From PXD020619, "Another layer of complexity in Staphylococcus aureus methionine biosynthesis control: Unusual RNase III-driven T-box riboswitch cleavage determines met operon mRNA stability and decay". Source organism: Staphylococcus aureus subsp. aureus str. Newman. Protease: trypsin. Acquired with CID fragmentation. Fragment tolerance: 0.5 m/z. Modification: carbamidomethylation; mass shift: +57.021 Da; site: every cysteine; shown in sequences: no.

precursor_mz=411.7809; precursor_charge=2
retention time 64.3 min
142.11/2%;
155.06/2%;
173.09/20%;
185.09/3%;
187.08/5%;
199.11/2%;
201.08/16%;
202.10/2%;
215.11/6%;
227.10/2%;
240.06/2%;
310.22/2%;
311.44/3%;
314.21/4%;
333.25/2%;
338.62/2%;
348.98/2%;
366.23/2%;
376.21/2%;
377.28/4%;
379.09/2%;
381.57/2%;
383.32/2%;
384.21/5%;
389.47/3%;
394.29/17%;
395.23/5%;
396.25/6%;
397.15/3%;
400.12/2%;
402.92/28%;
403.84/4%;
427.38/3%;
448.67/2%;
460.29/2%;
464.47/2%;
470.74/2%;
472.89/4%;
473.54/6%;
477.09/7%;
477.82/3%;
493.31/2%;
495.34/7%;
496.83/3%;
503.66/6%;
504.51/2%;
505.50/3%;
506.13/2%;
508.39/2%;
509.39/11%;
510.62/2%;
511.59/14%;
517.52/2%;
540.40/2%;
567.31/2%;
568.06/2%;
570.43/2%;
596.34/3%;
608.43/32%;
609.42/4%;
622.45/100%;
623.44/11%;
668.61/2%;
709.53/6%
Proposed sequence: SILILQK[Label:13C(6)15N(2)], very low or SLILIQK[Label:13C(6)15N(2)], very low or SILLLQK[Label:13C(6)15N(2)], very low
Labelled peaks under the best match: 622.45 [y5]; 402.92 [precursor-H2O++]; 173.09 [a2]; 201.08 [b2]; 509.39 [y4]; 623.44 [y5 isotope]; 396.25 [y3]; 314.21 [b3]; 427.38 [b4]